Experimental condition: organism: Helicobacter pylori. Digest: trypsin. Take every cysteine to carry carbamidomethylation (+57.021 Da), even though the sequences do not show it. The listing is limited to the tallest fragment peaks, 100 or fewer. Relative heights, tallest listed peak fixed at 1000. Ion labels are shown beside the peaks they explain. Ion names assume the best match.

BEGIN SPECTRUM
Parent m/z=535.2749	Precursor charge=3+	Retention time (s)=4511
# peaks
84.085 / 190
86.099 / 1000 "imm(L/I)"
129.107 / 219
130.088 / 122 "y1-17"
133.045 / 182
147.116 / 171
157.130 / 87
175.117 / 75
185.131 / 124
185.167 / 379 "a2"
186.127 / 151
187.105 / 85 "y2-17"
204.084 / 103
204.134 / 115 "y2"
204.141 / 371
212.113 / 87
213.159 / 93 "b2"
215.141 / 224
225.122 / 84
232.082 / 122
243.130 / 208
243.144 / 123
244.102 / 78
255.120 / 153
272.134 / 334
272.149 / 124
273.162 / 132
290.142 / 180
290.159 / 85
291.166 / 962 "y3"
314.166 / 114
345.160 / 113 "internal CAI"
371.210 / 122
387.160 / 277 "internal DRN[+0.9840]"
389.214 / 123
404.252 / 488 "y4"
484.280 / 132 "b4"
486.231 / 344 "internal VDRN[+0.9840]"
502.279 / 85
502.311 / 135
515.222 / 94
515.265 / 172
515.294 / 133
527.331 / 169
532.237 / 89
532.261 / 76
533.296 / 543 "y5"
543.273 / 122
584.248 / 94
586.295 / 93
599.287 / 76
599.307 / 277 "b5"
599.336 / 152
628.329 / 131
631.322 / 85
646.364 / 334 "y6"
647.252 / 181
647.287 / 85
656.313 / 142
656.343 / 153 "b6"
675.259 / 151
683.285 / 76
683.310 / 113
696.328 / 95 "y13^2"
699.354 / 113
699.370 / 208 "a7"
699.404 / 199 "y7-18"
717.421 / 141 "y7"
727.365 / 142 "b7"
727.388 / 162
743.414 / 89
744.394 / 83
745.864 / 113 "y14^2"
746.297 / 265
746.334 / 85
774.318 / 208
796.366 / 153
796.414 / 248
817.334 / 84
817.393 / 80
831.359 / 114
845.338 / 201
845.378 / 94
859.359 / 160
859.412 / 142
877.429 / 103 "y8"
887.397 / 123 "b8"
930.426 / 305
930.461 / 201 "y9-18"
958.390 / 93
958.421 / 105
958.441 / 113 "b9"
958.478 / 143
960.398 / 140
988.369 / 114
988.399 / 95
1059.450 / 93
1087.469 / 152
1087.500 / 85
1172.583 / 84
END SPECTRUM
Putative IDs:
1. IVDRN[+0.9840]GACAIEISGK | 98%
Modifications: deamidation on N5
Formula: C66H114N20O24S
Calculated mass: 1602.8036 Da
Bonds covered: 12 of 14
Protein's organism: Helicobacter pylori
Neutral mass: 1602.803 Da